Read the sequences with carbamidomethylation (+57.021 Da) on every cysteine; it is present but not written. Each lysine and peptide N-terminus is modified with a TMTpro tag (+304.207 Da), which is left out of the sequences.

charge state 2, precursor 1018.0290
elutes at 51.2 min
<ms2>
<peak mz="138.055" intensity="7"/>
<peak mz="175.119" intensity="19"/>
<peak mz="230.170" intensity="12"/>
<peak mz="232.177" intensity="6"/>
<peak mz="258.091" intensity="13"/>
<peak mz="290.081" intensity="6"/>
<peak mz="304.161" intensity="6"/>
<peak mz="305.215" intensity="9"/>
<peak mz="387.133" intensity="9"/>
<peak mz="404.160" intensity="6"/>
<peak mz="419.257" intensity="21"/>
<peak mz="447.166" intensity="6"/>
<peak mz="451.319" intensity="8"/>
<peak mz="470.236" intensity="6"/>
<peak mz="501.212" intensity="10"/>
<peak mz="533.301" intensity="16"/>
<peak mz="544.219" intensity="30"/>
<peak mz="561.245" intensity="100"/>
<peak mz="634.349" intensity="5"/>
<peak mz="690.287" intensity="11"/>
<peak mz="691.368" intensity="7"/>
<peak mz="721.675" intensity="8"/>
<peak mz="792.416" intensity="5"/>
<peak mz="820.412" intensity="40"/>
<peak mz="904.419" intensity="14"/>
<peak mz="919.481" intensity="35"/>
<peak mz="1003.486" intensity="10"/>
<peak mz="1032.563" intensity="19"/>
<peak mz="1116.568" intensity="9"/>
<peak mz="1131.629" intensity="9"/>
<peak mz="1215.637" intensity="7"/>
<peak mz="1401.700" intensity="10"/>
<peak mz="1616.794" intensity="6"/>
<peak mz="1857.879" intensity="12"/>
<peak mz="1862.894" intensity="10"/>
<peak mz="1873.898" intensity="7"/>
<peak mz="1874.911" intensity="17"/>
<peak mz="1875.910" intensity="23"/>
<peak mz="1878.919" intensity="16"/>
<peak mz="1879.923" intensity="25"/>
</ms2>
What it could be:
1) NNTGEVIVTLEPCER | almost certain, 99%
Modified residues: only the fixed ones
Explained intensity: 71%
Precursor neutral mass: 2034.043 Da
Order not shown by the fragments: T9-L10, P12-C13
Marked peaks: y(1) at 175.119, y(2) at 304.161, y(4) at 561.245, y(5) at 690.287, y(7) at 904.419, y(8) at 1003.486, y(9) at 1116.568, y(10) at 1215.637, y(12) at 1401.700, y(14) at 1616.794, b(1) at 419.257, b(2) at 533.301, b(3) at 634.349, b(4) at 691.368, b(5) at 820.412, b(6) at 919.481, b(7) at 1032.563, b(8) at 1131.629, y(3)-NH3 at 447.166, y(4)-NH3 at 544.219, a(5) at 792.416, int PC at 258.091, int CE at 290.081, int EPC at 387.133, tag ion at 305.215

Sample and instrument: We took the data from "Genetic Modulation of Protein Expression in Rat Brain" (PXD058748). The origin of the sample is Rattus norvegicus. The sample: material: whole brain. Protein cleavage by trypsin. Tandem mass spectra were obtained on Orbitrap Fusion by means of HCD fragmentation.